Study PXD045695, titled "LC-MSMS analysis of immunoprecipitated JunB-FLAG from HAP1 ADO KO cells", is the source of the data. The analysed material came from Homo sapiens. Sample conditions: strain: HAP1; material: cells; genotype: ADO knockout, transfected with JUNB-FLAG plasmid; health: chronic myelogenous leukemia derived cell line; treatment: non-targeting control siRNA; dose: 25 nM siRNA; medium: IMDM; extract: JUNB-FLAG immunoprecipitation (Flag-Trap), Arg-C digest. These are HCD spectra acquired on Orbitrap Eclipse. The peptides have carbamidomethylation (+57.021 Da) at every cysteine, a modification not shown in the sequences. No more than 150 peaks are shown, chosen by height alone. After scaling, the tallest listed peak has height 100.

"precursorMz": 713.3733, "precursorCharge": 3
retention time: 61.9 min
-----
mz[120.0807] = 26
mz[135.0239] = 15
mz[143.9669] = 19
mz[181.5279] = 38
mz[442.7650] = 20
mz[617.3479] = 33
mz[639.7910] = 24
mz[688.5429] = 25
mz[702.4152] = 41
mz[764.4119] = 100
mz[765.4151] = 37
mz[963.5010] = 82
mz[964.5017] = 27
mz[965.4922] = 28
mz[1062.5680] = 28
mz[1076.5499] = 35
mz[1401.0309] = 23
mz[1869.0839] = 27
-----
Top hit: REALFFPSQVTCTEALLR
Reliability: highly likely, 90%
PTMs: only the fixed ones | Share of listed intensity explained: 65% | Bonds covered: 5 of 17 | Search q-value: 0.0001 | Taxon: Homo sapiens | Order not shown by the fragments: R1-F5, P7-Q9, T11-C12, T13-R18
Explained peaks:
120.0807  imm F
617.3479  b5+
702.4152  y6+
764.4119  b6+
765.4151  b6+ M+1
963.5010  y8+
964.5017  y8+ M+1
1062.5680  y9+
1076.5499  b9+